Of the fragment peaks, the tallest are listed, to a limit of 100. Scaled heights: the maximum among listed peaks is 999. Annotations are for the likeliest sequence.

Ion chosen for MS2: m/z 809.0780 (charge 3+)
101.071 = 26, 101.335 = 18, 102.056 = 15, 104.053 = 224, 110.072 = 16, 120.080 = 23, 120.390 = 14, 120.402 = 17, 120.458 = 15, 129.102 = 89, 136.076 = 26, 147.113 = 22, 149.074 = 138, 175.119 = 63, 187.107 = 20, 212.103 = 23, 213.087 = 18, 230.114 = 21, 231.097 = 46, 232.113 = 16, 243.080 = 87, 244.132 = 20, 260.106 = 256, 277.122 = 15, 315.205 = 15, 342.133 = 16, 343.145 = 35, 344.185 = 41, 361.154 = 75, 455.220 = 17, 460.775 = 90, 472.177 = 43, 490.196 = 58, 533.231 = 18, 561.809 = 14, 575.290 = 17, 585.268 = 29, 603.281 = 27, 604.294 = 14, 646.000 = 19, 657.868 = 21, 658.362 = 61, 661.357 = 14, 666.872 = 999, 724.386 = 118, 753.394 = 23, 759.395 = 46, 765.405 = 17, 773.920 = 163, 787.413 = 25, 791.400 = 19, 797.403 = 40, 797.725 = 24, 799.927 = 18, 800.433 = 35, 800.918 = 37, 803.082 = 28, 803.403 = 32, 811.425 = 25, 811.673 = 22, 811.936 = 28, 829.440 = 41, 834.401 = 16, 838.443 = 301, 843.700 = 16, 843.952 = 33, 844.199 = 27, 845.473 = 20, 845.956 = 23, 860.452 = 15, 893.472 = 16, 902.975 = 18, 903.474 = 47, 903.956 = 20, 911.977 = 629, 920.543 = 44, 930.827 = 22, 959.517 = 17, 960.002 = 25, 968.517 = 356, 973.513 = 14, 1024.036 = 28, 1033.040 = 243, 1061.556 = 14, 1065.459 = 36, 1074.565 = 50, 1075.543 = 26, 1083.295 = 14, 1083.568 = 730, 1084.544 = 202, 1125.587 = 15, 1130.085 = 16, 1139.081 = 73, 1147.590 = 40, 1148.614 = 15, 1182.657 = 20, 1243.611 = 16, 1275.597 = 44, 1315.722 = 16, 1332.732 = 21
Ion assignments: y1 175.12 | y7 920.54 | y7^2 460.78 | y9^2 561.81 | y11 1332.73 | y11^2 666.87 | y12^2 724.39 | y13^2 773.92 | y14^2 838.44 | y15^2 911.98 | y16^2 968.52 | y17^2 1033.04 | y18^2 1083.57 | y19^2 1147.59 | b2 260.11 | b3 361.15 | b4 490.20 | b5 603.28 | y11-17 1315.72 | y11-18^2 657.87 | y11-17^2 658.36 | y13-17^2 765.41 | y14-18^2 829.44 | y15-18^2 902.98 | y16-18^2 959.52 | y16-17^2 960.00 | y17-18^2 1024.04 | y18-18^2 1074.57 | y19-17^2 1139.08 | b2-17 243.08 | b3-18 343.15 | b5-18 585.27 | a2 232.11 | a5 575.29 | precursor-18^3 803.08 | precursor-17^3 803.40 | int(QT-18) 212.10 | int(DP) 213.09 | int(QT) 230.11 | int(TE) 231.10 | Imm-Q 101.07 | Imm-E 102.06 | Imm-M 104.05 | Imm-F 120.08 | Imm-Y 136.08
Sequences that fit:
1. MQTELFEVDPLSDNRKLYAR	high, 99%
Mods: none
Chemical formula: C106H169N29O34S
Error: +0.6 ppm
Share of listed intensity explained: 77%
Protein: Threonylcarbamoyl-AMP synthase (Amuc_0269, B2UMG3)
Protein's organism: Akkermansia muciniphila
Neutral mass: 2424.212 Da

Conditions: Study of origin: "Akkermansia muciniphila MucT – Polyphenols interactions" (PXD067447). The specimen is from Akkermansia muciniphila ATCC BAA-835. Protein digestion was performed with trypsin. MS instrument: Orbitrap Exploris 480 | fragmentation: HCD.